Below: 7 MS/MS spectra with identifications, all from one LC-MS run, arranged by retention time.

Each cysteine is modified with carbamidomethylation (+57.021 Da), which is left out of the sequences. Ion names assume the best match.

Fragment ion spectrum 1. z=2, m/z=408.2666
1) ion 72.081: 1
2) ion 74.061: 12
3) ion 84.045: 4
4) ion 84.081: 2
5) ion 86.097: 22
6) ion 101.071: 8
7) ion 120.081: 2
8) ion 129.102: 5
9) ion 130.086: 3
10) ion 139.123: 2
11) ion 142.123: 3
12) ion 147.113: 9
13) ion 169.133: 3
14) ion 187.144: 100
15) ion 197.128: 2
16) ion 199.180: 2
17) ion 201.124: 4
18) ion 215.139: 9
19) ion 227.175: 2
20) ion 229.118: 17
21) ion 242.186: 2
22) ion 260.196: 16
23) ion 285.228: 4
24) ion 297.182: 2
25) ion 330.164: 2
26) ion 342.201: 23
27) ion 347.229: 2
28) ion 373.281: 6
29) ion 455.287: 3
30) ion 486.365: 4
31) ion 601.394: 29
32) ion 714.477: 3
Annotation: 147.113 y1, 260.196 y2, 373.281 y3, 486.365 y4, 601.394 y5, 714.477 y6, 215.139 b2, 330.164 b3, 129.102 y1-H2O, 130.086 y1-NH3, 242.186 y2-H2O, 197.128 b2-H2O, 74.061 a1, 187.144 a2, 199.180 int. LL-CO, 201.124 int. ID-CO, 227.175 int. LL, 229.118 int. ID, 342.201 int. IDL, 455.287 int. IDLL, 84.081 Imm-K-NH3, 86.097 Imm-L/I
Top hit: TIDLLLK, almost certain, 99%
Mass error: +2.7 ppm; Species: Sordaria macrospora; Measured neutral mass: 814.519 Da

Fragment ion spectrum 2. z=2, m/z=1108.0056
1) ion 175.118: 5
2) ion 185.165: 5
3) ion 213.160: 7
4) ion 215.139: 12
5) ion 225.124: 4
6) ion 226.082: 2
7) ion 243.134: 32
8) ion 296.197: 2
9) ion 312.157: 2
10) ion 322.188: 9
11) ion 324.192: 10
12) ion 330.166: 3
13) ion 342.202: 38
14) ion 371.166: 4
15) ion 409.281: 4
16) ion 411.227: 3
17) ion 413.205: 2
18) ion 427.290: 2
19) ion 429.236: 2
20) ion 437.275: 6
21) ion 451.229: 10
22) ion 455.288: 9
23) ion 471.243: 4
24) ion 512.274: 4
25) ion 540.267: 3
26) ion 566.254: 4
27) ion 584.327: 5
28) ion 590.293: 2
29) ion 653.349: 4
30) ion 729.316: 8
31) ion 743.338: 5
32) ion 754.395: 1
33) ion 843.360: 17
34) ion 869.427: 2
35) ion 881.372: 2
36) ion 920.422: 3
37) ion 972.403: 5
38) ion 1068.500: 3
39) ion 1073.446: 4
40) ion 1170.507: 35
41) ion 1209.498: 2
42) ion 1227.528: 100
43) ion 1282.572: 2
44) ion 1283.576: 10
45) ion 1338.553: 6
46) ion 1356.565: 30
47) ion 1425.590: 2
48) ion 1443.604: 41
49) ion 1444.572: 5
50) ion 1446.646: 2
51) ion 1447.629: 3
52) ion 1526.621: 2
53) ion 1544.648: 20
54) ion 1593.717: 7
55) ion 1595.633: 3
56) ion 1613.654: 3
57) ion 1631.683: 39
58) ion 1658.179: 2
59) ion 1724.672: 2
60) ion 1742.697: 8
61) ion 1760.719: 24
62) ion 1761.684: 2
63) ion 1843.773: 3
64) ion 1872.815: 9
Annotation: 175.118 y1, 322.188 y2, 451.229 y3, 566.254 y4, 729.316 y5, 843.360 y6, 972.403 y7, 1073.446 y8, 1170.507 y9, 1227.528 y10, 1356.565 y11, 1443.604 y12, 1544.648 y13, 1631.683 y14, 1760.719 y15, 243.134 b2, 342.202 b3, 455.288 b4, 584.327 b5, 1338.553 y11-H2O, 1425.590 y12-H2O, 1526.621 y13-H2O, 1613.654 y14-H2O, 1742.697 y15-H2O, 225.124 b2-H2O, 324.192 b3-H2O, 437.275 b4-H2O, 653.349 b6-H2O, 754.395 b7-H2O, 215.139 a2, 427.290 a4, 185.165 int. IV-CO, 213.160 int. IV, 312.157 int. IES-H2O, 330.166 int. IES, 429.236 int. VIES
Top hit: EIVIESTSEGPTENYDEFR, almost certain, 99%
Mass error: +0.1 ppm; Species: Sordaria macrospora; Measured neutral mass: 2213.997 Da

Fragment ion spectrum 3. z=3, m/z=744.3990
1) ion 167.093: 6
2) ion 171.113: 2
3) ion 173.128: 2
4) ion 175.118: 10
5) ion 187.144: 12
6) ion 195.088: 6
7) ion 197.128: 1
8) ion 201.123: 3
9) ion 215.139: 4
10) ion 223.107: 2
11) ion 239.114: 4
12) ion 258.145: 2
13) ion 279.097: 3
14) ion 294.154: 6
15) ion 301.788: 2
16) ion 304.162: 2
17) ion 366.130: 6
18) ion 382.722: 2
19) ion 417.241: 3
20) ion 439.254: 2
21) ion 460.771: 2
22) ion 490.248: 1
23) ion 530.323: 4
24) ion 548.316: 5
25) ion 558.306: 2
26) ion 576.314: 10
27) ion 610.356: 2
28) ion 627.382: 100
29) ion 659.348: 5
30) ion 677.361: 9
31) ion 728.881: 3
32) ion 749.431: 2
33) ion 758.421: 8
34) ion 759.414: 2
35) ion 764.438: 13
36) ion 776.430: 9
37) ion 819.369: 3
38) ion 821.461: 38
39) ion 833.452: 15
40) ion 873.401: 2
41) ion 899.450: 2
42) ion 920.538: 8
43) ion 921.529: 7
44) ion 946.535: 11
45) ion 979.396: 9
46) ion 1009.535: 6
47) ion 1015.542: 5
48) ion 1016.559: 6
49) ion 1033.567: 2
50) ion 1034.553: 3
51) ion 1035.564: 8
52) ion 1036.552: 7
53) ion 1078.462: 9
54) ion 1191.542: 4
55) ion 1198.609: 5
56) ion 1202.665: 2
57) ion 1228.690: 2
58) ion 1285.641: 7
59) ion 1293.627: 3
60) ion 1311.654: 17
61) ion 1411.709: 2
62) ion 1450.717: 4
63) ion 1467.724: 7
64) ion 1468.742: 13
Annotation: 175.118 y1, 304.162 y2, 417.241 y3, 530.323 y4, 627.382 y5, 764.438 y6, 382.722 y6^2, 821.461 y7, 920.538 y8, 460.771 y8^2, 1035.564 y9, 1198.609 y10, 1285.641 y11, 439.254 b4, 576.314 b5, 677.361 b6, 776.430 b7, 833.452 b8, 946.535 b9, 1033.567 b10, 1311.654 b12, 610.356 y5-NH3, 558.306 b5-H2O, 659.348 b6-H2O, 758.421 b7-H2O, 1015.542 b10-H2O, 1450.717 b14-NH3, 899.450 b17-NH3^2, 197.128 a2, 548.316 a5, 167.093 int. GH-CO, 171.113 int. GL, 173.128 int. TV-CO, 187.144 int. LT-CO, 195.088 int. GH, 201.123 int. TV, 215.139 int. LT, 239.114 int. TH, 258.145 int. TVG, 279.097 int. YD, 294.154 int. VGH, 366.130 int. SYD
Top hit: (pyro)-QLLTHTVGLSYDVGHPLLER, almost certain, 99%
Mass error: +0.2 ppm; Species: Sordaria macrospora; Measured neutral mass: 2230.175 Da

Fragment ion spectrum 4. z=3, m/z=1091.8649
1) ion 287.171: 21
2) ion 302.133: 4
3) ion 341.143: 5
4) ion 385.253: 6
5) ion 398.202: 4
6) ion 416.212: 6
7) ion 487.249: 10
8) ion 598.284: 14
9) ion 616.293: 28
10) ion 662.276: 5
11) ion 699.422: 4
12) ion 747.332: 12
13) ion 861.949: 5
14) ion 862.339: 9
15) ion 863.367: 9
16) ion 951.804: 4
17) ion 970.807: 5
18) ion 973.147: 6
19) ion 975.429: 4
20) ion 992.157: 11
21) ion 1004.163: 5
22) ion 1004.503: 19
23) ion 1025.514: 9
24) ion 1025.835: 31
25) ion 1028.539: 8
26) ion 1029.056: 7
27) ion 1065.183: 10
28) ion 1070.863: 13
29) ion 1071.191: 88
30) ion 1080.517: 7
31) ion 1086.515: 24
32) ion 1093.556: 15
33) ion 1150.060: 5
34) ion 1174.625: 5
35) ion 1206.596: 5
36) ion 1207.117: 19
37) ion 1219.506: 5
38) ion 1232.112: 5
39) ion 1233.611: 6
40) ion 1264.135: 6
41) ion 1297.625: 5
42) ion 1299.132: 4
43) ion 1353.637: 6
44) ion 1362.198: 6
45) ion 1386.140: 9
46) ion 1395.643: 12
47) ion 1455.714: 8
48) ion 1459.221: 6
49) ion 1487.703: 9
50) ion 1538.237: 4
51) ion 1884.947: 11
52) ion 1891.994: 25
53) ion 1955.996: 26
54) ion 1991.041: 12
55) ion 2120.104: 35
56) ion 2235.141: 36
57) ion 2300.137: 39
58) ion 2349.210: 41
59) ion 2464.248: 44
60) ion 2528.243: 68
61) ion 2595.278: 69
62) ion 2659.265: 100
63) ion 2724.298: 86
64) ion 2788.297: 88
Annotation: 385.253 y3, 1884.947 y16, 1955.996 y17, 1150.060 y20^2, 1206.596 y21^2, 1264.135 y22^2, 302.133 b3, 487.249 b5, 616.293 b6, 747.332 b7, 862.339 b8, 975.429 b9, 1219.506 b11, 1891.994 y17-CH4SO, 2120.104 y19-CH4SO, 2235.141 y20-CH4SO, 341.143 b4-H2O, 598.284 b6-H2O
Top hit: AETGKEMDLDEVAYGFLTVANETM(ox)TRPIR, highly likely, 90%
Mass error: +1.1 ppm; Species: Sordaria macrospora; Measured neutral mass: 3272.573 Da

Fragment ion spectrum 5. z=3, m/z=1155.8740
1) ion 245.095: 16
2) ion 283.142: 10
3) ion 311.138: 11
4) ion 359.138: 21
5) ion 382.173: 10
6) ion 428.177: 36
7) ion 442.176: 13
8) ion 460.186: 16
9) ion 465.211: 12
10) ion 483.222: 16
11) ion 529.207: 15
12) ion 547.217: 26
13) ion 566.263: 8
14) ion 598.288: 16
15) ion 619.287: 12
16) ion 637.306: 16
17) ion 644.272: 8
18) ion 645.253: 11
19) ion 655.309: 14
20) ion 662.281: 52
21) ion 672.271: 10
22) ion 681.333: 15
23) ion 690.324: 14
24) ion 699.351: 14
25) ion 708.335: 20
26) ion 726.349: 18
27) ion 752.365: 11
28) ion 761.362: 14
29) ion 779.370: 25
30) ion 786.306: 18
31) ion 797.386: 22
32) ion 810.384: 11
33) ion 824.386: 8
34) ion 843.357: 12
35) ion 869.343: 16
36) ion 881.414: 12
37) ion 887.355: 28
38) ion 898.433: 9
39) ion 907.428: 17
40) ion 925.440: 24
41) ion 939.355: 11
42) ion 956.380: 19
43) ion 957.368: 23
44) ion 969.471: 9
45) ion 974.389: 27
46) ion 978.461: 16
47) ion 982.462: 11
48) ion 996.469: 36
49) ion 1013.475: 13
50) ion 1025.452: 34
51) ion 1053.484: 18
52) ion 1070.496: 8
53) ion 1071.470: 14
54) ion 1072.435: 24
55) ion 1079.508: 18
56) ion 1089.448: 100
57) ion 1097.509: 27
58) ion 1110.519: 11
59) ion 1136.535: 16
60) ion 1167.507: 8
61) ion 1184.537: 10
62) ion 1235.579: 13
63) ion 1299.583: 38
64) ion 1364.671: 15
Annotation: 662.281 y6, 1089.448 y11, 1299.583 y13, 311.138 b2, 382.173 b3, 483.222 b4, 655.309 b6, 726.349 b7, 797.386 b8, 925.440 b9, 996.469 b10, 1097.509 b11, 1364.671 b14, 547.217 y5-H2O, 644.272 y6-H2O, 645.253 y6-NH3, 887.355 y9-H2O, 974.389 y10-H2O, 1025.452 y11-CH4SO, 1072.435 y11-NH3, 1184.537 y12-H2O, 1235.579 y13-CH4SO, 465.211 b4-H2O, 566.263 b5-H2O, 637.306 b6-H2O, 708.335 b7-H2O, 779.370 b8-H2O, 907.428 b9-H2O, 978.461 b10-H2O, 1079.508 b11-H2O, 1136.535 b12-H2O, 283.142 a2, 245.095 int. PM(ox), 359.138 int. PM(ox)N, 428.177 int. PSGGE, 460.186 int. PM(ox)NT
Top hit: YFATTAAAQATGPLMGAATEAGNPIPSGGEPM(ox)NTSP, highly likely, 90%
Mass error: +4.0 ppm; Species: Sordaria macrospora; Measured neutral mass: 3464.600 Da

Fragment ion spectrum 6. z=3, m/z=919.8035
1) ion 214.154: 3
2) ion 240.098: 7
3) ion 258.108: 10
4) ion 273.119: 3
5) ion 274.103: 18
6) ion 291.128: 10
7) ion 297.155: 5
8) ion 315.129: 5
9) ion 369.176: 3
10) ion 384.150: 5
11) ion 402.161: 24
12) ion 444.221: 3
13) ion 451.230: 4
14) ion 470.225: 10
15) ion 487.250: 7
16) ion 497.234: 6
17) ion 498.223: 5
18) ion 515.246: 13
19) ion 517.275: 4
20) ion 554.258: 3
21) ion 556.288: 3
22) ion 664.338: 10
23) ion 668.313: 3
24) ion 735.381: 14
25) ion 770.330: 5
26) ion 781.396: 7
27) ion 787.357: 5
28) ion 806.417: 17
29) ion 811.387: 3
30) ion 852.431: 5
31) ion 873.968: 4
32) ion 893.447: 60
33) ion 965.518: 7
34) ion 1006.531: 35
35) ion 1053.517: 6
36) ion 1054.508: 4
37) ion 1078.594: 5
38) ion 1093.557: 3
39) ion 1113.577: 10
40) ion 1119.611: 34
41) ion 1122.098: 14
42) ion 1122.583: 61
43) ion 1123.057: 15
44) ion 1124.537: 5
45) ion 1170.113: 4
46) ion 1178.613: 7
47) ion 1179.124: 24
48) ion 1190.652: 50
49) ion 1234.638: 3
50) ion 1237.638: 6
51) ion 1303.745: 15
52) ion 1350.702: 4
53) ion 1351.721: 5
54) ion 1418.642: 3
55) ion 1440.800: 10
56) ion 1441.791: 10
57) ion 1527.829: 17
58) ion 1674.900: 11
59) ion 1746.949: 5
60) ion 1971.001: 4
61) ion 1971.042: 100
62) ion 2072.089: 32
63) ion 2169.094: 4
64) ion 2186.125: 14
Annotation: 517.275 y4, 664.338 y5, 735.381 y6, 806.417 y7, 893.447 y8, 1006.531 y9, 1119.611 y10, 1190.652 y11, 1303.745 y12, 1440.800 y13, 1527.829 y14, 1674.900 y15, 1971.042 y18, 2072.089 y19, 2186.125 y20, 1093.557 y20^2, 1122.098 y21^2, 1178.613 y22^2, 274.103 b3, 402.161 b4, 515.246 b5, 787.357 b8, 1234.638 b24^2, 273.119 y2-NH3, 2169.094 y20-NH3, 1113.577 y21-NH3^2, 1170.113 y22-NH3^2, 384.150 b4-H2O, 497.234 b5-H2O, 498.223 b5-NH3, 554.258 b6-H2O, 668.313 b7-H2O, 770.330 b8-NH3, 811.387 b16-NH3^2, 487.250 a5, 240.098 int. EQ-H2O, 258.108 int. EQ, 297.155 int. PQA, 315.129 int. GEQ, 444.221 int. PQAF, 1441.791 y13 isotope
Top hit: SGEQLGNTPQAFSHLALISAAFNLDR, almost certain, 99%
Mass error: +0.2 ppm; Species: Sordaria macrospora; Measured neutral mass: 2756.389 Da

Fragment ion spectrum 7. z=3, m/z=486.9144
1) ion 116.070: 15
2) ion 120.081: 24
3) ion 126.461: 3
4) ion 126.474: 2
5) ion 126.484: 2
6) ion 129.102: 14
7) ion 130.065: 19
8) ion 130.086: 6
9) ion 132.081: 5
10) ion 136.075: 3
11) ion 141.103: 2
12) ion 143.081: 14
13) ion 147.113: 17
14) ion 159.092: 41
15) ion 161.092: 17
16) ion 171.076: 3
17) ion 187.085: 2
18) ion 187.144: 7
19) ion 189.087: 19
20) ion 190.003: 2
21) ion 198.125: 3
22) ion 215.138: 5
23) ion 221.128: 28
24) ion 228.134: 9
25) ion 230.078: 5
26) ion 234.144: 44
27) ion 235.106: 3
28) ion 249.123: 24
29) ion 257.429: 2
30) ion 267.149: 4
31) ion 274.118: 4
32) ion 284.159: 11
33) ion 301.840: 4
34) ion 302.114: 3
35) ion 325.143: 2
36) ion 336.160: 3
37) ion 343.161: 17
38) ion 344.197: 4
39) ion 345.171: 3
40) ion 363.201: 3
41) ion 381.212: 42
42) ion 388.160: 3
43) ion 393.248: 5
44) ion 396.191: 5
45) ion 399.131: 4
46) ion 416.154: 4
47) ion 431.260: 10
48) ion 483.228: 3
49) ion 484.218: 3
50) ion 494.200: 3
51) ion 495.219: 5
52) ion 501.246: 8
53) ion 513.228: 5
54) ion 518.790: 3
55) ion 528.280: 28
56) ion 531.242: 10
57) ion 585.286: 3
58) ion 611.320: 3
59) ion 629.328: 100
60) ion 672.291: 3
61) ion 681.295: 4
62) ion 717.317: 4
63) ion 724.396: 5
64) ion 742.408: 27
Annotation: 147.113 y1, 234.144 y2, 381.212 y3, 528.280 y4, 629.328 y5, 742.408 y6, 189.087 b2, 531.242 b5, 717.317 b6, 129.102 y1-H2O, 130.086 y1-NH3, 363.201 y3-H2O, 611.320 y5-H2O, 724.396 y6-H2O, 171.076 b2-H2O, 284.159 b3-H2O, 513.228 b5-H2O, 161.092 a2, 187.144 int. TL-CO, 215.138 int. TL, 221.128 int. TF-CO, 228.134 int. LN, 230.078 int. ND, 235.106 int. FS, 249.123 int. TF, 274.118 int. DW-CO, 302.114 int. DW, 343.161 int. LND, 396.191 int. TFF, 416.154 int. NDW, 120.081 Imm-F, 159.092 Imm-W
Top hit: STLNDWITFFSK, almost certain, 99%
Mass error: +1.6 ppm; Species: Sordaria macrospora; Measured neutral mass: 1457.721 Da

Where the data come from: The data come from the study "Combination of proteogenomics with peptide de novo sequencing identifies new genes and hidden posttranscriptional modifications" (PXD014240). Source species: Sordaria macrospora. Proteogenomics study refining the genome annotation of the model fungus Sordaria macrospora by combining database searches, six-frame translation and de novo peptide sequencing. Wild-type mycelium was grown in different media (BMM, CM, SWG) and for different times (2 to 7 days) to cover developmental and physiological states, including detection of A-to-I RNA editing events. Recorded for this sample: strain: R19027 (wild type); genotype: wild type; genome: PRJNA391581; material: mycelium; time: 7 days; medium: BMM liquid medium; method: trypsin digestion, pH 8. Protein digestion was performed with trypsin.